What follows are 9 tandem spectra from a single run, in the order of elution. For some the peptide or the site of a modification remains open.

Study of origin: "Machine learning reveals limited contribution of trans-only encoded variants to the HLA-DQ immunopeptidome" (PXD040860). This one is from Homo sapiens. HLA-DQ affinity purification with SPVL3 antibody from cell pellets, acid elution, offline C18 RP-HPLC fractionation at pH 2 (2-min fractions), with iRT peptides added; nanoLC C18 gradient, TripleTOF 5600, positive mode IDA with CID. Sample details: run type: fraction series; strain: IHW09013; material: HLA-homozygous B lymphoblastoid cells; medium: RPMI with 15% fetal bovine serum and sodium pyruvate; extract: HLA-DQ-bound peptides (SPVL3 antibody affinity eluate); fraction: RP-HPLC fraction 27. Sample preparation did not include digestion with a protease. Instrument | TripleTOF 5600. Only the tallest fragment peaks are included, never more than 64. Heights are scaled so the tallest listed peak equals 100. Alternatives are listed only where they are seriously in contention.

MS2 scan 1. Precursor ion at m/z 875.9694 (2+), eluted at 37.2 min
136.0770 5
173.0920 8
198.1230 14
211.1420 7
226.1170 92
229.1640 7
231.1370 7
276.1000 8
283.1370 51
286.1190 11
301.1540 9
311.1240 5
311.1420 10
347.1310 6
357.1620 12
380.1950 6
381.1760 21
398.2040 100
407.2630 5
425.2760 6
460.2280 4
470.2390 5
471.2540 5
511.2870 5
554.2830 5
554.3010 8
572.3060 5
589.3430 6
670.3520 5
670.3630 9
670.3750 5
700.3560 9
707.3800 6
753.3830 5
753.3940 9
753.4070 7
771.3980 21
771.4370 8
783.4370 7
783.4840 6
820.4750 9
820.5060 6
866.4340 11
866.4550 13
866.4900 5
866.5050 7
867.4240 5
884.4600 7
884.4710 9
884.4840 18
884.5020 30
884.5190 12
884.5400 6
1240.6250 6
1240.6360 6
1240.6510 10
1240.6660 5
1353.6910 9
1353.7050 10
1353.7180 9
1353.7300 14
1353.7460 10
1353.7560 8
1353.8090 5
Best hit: TPLLM(ox)QALPMGALPQGP (99%)
Calculated monoisotopic mass: 1749.9157 Da
Error: +4.9 ppm
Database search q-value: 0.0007
From protein: HLA class II histocompatibility antigen gamma chain (CD74, P04233)
Observed mass: 1749.924 Da
Explained peaks:
136.0770 5 none
173.0920 8 y2
198.1230 14 none
211.1420 7 none
226.1170 92 none
229.1640 7 none
231.1370 7 none
276.1000 8 none
283.1370 51 y3-H2O
286.1190 11 int PMG
301.1540 9 y3
311.1240 5 none
311.1420 10 none
347.1310 6 none
357.1620 12 int PMGA
380.1950 6 y4-H2O
381.1760 21 y4-NH3
398.2040 100 y4
407.2630 5 b4-H2O
425.2760 6 b4
460.2280 4 int LM(ox)QA
470.2390 5 int PMGAL
471.2540 5 none
511.2870 5 y5
554.2830 5 none
554.3010 8 b5-H2O
572.3060 5 b5
589.3430 6 none
670.3520 5 int PLLM(ox)QA
670.3630 9 none
670.3750 5 none
700.3560 9 b6
707.3800 6 none
753.3830 5 none
753.3940 9 b7-H2O
753.4070 7 none
771.3980 21 b7
771.4370 8 none
783.4370 7 none
783.4840 6 none
820.4750 9 none
820.5060 6 none
866.4340 11 none
866.4550 13 none
866.4900 5 b8-H2O
866.5050 7 none
867.4240 5 y9
884.4600 7 none
884.4710 9 none
884.4840 18 b8
884.5020 30 none
884.5190 12 none
884.5400 6 none
1240.6250 6 none
1240.6360 6 b12
1240.6510 10 none
1240.6660 5 none
1353.6910 9 none
1353.7050 10 none
1353.7180 9 none
1353.7300 14 b13
1353.7460 10 none
1353.7560 8 none
1353.8090 5 none

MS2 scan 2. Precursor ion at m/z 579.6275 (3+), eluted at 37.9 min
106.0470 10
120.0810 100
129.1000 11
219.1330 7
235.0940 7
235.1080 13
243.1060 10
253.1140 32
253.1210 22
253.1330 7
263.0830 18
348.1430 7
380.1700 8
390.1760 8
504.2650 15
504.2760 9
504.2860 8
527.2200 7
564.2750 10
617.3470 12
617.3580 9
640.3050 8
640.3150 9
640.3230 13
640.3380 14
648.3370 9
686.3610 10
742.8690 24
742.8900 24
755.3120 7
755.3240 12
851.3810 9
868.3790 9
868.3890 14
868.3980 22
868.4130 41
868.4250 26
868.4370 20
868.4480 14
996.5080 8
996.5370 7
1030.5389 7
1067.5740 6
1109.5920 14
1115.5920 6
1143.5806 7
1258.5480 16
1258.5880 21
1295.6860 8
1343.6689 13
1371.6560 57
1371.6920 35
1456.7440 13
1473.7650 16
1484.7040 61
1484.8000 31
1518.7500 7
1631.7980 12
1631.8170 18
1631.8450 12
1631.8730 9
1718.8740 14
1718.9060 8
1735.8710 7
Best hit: MPHNQFIKMMIIFS (99%)
Calculated monoisotopic mass: 1735.8612 Da
Error: -0.3 ppm
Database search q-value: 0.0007
From protein: Lysosomal-associated transmembrane protein 5 (LAPTM5, Q13571)
Observed mass: 1735.861 Da
Explained peaks:
106.0470 10 y1
120.0810 100 Imm-F
129.1000 11 none
219.1330 7 none
235.0940 7 int MM-CO
235.1080 13 y2-H2O
243.1060 10 int NQ
253.1140 32 none
253.1210 22 y2
253.1330 7 none
263.0830 18 int MM
348.1430 7 b3-H2O
380.1700 8 int HNQ
390.1760 8 int NQF
504.2650 15 int IKMM
504.2760 9 none
504.2860 8 none
527.2200 7 none
564.2750 10 b9++
617.3470 12 none
617.3580 9 none
640.3050 8 none
640.3150 9 none
640.3230 13 none
640.3380 14 none
648.3370 9 none
686.3610 10 b11++
742.8690 24 none
742.8900 24 b12++
755.3120 7 none
755.3240 12 b6
851.3810 9 b7-NH3
868.3790 9 none
868.3890 14 none
868.3980 22 none
868.4130 41 b7
868.4250 26 none
868.4370 20 none
868.4480 14 none
996.5080 8 b8
996.5370 7 none
1030.5389 7 none
1067.5740 6 none
1109.5920 14 none
1115.5920 6 none
1143.5806 7 none
1258.5480 16 none
1258.5880 21 b10
1295.6860 8 none
1343.6689 13 a11
1371.6560 57 b11
1371.6920 35 y11
1456.7440 13 a12
1473.7650 16 none
1484.7040 61 none
1484.8000 31 b12
1518.7500 7 none
1631.7980 12 none
1631.8170 18 b13
1631.8450 12 none
1631.8730 9 none
1718.8740 14 none
1718.9060 8 none
1735.8710 7 none

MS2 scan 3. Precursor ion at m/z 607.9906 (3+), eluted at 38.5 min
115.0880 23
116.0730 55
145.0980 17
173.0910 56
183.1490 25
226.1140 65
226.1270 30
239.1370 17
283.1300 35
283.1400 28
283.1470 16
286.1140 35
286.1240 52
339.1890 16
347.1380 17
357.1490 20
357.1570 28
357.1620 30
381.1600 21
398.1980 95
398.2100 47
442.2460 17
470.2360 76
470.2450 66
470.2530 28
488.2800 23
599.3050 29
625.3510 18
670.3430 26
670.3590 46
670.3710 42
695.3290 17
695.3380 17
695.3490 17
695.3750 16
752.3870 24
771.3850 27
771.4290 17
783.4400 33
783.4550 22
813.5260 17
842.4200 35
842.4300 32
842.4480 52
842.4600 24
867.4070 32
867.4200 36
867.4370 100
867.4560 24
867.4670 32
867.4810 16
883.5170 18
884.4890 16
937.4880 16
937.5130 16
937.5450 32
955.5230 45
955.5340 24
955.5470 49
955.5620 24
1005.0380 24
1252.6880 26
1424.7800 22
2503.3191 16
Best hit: ATPLLM(ox)QALPMGALPQGP (90%)
Calculated monoisotopic mass: 1820.9529 Da
Error: -1.6 ppm
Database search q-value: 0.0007
From protein: HLA class II histocompatibility antigen gamma chain (CD74, P04233)
Observed mass: 1820.950 Da
Explained peaks:
115.0880 23 none
116.0730 55 y1
145.0980 17 a2
173.0910 56 b2
183.1490 25 none
226.1140 65 none
226.1270 30 none
239.1370 17 none
283.1300 35 none
283.1400 28 y3-H2O
283.1470 16 none
286.1140 35 none
286.1240 52 int PMG
339.1890 16 none
347.1380 17 int M(ox)QA
357.1490 20 none
357.1570 28 int PMGA
357.1620 30 none
381.1600 21 none
398.1980 95 y4
398.2100 47 none
442.2460 17 none
470.2360 76 none
470.2450 66 int PMGAL
470.2530 28 none
488.2800 23 none
599.3050 29 none
625.3510 18 b6-H2O
670.3430 26 none
670.3590 46 int PLLM(ox)QA
670.3710 42 none
695.3290 17 none
695.3380 17 none
695.3490 17 none
695.3750 16 none
752.3870 24 none
771.3850 27 b7
771.4290 17 none
783.4400 33 none
783.4550 22 none
813.5260 17 none
842.4200 35 none
842.4300 32 none
842.4480 52 b8
842.4600 24 none
867.4070 32 none
867.4200 36 none
867.4370 100 y9
867.4560 24 none
867.4670 32 none
867.4810 16 none
883.5170 18 none
884.4890 16 none
937.4880 16 none
937.5130 16 b9-H2O
937.5450 32 none
955.5230 45 b9
955.5340 24 none
955.5470 49 none
955.5620 24 none
1005.0380 24 none
1252.6880 26 none
1424.7800 22 b14
2503.3191 16 none

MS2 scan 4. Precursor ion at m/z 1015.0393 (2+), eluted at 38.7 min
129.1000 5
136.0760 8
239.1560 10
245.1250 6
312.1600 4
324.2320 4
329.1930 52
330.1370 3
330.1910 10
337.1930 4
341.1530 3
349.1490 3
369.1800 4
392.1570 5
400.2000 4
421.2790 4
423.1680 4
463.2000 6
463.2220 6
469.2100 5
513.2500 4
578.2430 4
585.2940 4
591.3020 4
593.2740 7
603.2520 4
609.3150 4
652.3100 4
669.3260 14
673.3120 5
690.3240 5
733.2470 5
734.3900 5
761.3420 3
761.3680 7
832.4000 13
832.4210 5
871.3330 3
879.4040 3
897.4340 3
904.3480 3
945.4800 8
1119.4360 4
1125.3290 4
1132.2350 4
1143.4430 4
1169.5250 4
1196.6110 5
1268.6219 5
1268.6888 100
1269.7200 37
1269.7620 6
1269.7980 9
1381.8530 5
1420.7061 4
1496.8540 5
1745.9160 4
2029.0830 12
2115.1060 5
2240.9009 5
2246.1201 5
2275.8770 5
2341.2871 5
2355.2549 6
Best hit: APFM(ox)ANIPLLLYPQDGPR (90%)
Calculated monoisotopic mass: 2028.0503 Da
Error: +6.8 ppm
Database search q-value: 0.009
From protein: Prosaposin (PSAP, P07602)
Observed mass: 2028.064 Da
Explained peaks:
129.1000 5 none
136.0760 8 Imm-Y
239.1560 10 none
245.1250 6 int PF
312.1600 4 y3-NH3
324.2320 4 int IPL
329.1930 52 y3
330.1370 3 none
330.1910 10 y3 13C
337.1930 4 none
341.1530 3 none
349.1490 3 none
369.1800 4 none
392.1570 5 int PFM(ox)
400.2000 4 none
421.2790 4 none
423.1680 4 none
463.2000 6 b4
463.2220 6 none
469.2100 5 none
513.2500 4 none
578.2430 4 none
585.2940 4 none
591.3020 4 none
593.2740 7 none
603.2520 4 none
609.3150 4 none
652.3100 4 y6-NH3
669.3260 14 y6
673.3120 5 none
690.3240 5 int PFM(ox)ANI
733.2470 5 none
734.3900 5 none
761.3420 3 none
761.3680 7 b7
832.4000 13 y7
832.4210 5 none
871.3330 3 none
879.4040 3 none
897.4340 3 none
904.3480 3 none
945.4800 8 y8
1119.4360 4 none
1125.3290 4 none
1132.2350 4 none
1143.4430 4 none
1169.5250 4 none
1196.6110 5 none
1268.6219 5 none
1268.6888 100 y11
1269.7200 37 none
1269.7620 6 none
1269.7980 9 none
1381.8530 5 none
1420.7061 4 none
1496.8540 5 none
1745.9160 4 none
2029.0830 12 none
2115.1060 5 none
2240.9009 5 none
2246.1201 5 none
2275.8770 5 none
2341.2871 5 none
2355.2549 6 none

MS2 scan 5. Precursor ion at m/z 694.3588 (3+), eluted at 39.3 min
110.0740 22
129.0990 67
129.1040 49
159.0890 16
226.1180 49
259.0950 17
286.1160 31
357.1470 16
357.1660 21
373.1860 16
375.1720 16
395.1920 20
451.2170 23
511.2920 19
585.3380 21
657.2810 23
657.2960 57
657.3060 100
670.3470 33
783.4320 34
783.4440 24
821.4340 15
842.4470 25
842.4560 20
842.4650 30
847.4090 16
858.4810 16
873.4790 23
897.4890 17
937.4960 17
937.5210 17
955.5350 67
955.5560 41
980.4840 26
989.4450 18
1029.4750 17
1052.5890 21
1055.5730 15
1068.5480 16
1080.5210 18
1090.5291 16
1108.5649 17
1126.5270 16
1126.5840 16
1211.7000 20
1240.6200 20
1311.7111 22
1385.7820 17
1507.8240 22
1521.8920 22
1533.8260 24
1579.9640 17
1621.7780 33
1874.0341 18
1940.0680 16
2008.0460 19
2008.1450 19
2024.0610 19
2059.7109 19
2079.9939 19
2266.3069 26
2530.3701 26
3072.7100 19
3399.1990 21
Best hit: ATPLLM(ox)QALPMGALPQGPMQ (90%)
Calculated monoisotopic mass: 2080.0519 Da
Error: +1.3 ppm
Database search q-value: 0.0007
From protein: HLA class II histocompatibility antigen gamma chain (CD74, P04233)
Observed mass: 2080.055 Da
Explained peaks:
110.0740 22 none
129.0990 67 none
129.1040 49 none
159.0890 16 none
226.1180 49 none
259.0950 17 none
286.1160 31 none
357.1470 16 none
357.1660 21 y3-H2O
373.1860 16 int MGAL
375.1720 16 y3
395.1920 20 none
451.2170 23 none
511.2920 19 none
585.3380 21 none
657.2810 23 none
657.2960 57 none
657.3060 100 y6
670.3470 33 none
783.4320 34 none
783.4440 24 none
821.4340 15 none
842.4470 25 b8
842.4560 20 none
842.4650 30 none
847.4090 16 none
858.4810 16 none
873.4790 23 none
897.4890 17 none
937.4960 17 none
937.5210 17 b9-H2O
955.5350 67 b9
955.5560 41 none
980.4840 26 none
989.4450 18 none
1029.4750 17 none
1052.5890 21 b10
1055.5730 15 none
1068.5480 16 none
1080.5210 18 none
1090.5291 16 none
1108.5649 17 none
1126.5270 16 none
1126.5840 16 none
1211.7000 20 none
1240.6200 20 none
1311.7111 22 none
1385.7820 17 none
1507.8240 22 none
1521.8920 22 none
1533.8260 24 none
1579.9640 17 none
1621.7780 33 none
1874.0341 18 none
1940.0680 16 none
2008.0460 19 none
2008.1450 19 none
2024.0610 19 none
2059.7109 19 none
2079.9939 19 none
2266.3069 26 none
2530.3701 26 none
3072.7100 19 none
3399.1990 21 none

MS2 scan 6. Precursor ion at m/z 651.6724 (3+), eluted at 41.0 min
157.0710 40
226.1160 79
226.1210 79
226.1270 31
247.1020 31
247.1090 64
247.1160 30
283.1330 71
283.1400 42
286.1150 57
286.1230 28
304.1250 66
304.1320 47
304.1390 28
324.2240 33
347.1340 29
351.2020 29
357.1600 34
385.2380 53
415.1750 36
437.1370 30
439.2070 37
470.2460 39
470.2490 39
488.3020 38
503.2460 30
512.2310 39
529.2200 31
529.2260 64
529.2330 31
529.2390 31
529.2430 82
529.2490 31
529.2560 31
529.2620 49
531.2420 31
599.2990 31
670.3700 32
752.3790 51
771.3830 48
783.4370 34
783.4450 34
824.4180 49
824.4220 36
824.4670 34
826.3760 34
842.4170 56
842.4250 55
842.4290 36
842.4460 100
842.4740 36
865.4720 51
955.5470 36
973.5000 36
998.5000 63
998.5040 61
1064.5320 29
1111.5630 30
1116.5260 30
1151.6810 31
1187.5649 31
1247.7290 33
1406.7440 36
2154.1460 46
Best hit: ATPLLM(ox)QALPMGALPQGPM (90%)
Calculated monoisotopic mass: 1951.9933 Da
Error: +1.0 ppm
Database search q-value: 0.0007
From protein: HLA class II histocompatibility antigen gamma chain (CD74, P04233)
Observed mass: 1951.995 Da
Explained peaks:
157.0710 40 none
226.1160 79 none
226.1210 79 none
226.1270 31 none
247.1020 31 none
247.1090 64 y2
247.1160 30 none
283.1330 71 none
283.1400 42 int PQG
286.1150 57 none
286.1230 28 y3-H2O
304.1250 66 none
304.1320 47 y3
304.1390 28 none
324.2240 33 int PLL
347.1340 29 int M(ox)QA
351.2020 29 none
357.1600 34 int PMGA
385.2380 53 none
415.1750 36 y4-NH3
437.1370 30 none
439.2070 37 none
470.2460 39 int PMGAL
470.2490 39 none
488.3020 38 none
503.2460 30 none
512.2310 39 y5-NH3
529.2200 31 none
529.2260 64 none
529.2330 31 none
529.2390 31 none
529.2430 82 y5
529.2490 31 none
529.2560 31 none
529.2620 49 none
531.2420 31 none
599.2990 31 none
670.3700 32 none
752.3790 51 none
771.3830 48 b7
783.4370 34 none
783.4450 34 none
824.4180 49 none
824.4220 36 b8-H2O
824.4670 34 none
826.3760 34 none
842.4170 56 none
842.4250 55 none
842.4290 36 none
842.4460 100 b8
842.4740 36 none
865.4720 51 none
955.5470 36 b9
973.5000 36 none
998.5000 63 y10
998.5040 61 none
1064.5320 29 none
1111.5630 30 y11
1116.5260 30 none
1151.6810 31 none
1187.5649 31 none
1247.7290 33 none
1406.7440 36 b14-H2O
2154.1460 46 none

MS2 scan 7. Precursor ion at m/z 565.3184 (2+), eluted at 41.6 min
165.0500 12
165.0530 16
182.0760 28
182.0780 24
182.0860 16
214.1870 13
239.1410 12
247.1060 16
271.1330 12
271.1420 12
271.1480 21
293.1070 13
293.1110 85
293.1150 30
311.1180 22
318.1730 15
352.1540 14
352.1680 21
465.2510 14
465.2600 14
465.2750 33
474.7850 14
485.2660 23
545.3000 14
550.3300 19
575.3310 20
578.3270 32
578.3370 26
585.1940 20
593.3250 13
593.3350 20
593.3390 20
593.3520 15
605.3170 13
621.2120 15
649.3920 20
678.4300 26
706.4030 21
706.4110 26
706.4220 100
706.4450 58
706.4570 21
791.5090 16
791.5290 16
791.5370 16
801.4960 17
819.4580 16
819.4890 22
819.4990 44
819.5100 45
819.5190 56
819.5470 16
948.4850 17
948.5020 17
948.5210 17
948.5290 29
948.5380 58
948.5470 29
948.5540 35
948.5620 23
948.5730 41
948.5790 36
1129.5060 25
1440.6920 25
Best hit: KLFGFLLEY (85%)
Calculated monoisotopic mass: 1128.6219 Da
Error: +0.3 ppm
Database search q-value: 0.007
From protein: Nucleolar protein 14 (NOP14, P78316)
Observed mass: 1128.622 Da
Explained peaks:
165.0500 12 none
165.0530 16 none
182.0760 28 none
182.0780 24 y1
182.0860 16 none
214.1870 13 a2
239.1410 12 none
247.1060 16 none
271.1330 12 none
271.1420 12 none
271.1480 21 none
293.1070 13 none
293.1110 85 none
293.1150 30 y2-H2O
311.1180 22 y2
318.1730 15 int LFG
352.1540 14 none
352.1680 21 int FGF
465.2510 14 int LFGF
465.2600 14 none
465.2750 33 none
474.7850 14 b8++
485.2660 23 none
545.3000 14 none
550.3300 19 none
575.3310 20 b5-H2O
578.3270 32 none
578.3370 26 none
585.1940 20 none
593.3250 13 none
593.3350 20 none
593.3390 20 b5
593.3520 15 none
605.3170 13 none
621.2120 15 none
649.3920 20 none
678.4300 26 a6
706.4030 21 none
706.4110 26 none
706.4220 100 b6
706.4450 58 none
706.4570 21 none
791.5090 16 a7
791.5290 16 none
791.5370 16 none
801.4960 17 b7-H2O
819.4580 16 none
819.4890 22 none
819.4990 44 none
819.5100 45 b7
819.5190 56 none
819.5470 16 none
948.4850 17 none
948.5020 17 none
948.5210 17 none
948.5290 29 none
948.5380 58 none
948.5470 29 none
948.5540 35 b8
948.5620 23 none
948.5730 41 none
948.5790 36 none
1129.5060 25 none
1440.6920 25 none

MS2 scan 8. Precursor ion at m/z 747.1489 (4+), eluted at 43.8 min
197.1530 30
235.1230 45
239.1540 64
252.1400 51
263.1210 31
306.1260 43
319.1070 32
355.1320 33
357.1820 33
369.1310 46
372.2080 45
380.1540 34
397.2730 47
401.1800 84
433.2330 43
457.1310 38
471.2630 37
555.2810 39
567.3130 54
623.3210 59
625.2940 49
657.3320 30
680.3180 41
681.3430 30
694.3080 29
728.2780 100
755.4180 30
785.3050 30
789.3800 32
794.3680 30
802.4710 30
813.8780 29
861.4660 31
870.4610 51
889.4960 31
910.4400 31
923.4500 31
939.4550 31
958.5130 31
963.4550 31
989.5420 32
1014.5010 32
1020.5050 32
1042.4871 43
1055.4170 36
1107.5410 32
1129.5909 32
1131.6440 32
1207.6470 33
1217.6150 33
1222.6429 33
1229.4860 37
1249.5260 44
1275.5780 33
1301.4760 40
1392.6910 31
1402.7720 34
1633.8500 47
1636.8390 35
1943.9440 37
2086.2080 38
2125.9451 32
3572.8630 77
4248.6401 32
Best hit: no reliable match
Observed mass: 2984.566 Da

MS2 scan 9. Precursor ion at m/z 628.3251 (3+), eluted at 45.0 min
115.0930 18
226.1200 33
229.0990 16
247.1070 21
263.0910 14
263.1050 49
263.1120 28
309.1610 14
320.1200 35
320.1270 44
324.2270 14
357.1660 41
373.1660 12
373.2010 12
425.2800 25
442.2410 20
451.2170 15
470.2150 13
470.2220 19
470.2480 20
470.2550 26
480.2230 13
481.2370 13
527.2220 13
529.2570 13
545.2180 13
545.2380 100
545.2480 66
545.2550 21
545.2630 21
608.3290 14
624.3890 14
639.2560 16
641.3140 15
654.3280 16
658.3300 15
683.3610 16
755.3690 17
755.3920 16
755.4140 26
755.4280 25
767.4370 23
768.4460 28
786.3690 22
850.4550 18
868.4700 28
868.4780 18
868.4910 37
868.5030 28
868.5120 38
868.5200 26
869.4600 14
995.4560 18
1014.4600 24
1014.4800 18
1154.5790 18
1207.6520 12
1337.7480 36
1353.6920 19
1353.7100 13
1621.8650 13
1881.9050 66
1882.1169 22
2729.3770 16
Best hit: unidentified
Observed mass: 1881.953 Da
A peptide near this m/z would explain some peaks: TPLLMQALPMGALPQGPM(ox) [z=3] - 263.1050: y2, 320.1270: y3, 425.2800: b4, 545.2380: y5, 658.3300: y6, 755.4140: b7, 868.4910: b8, 1014.4800: y10, 1337.7480: b13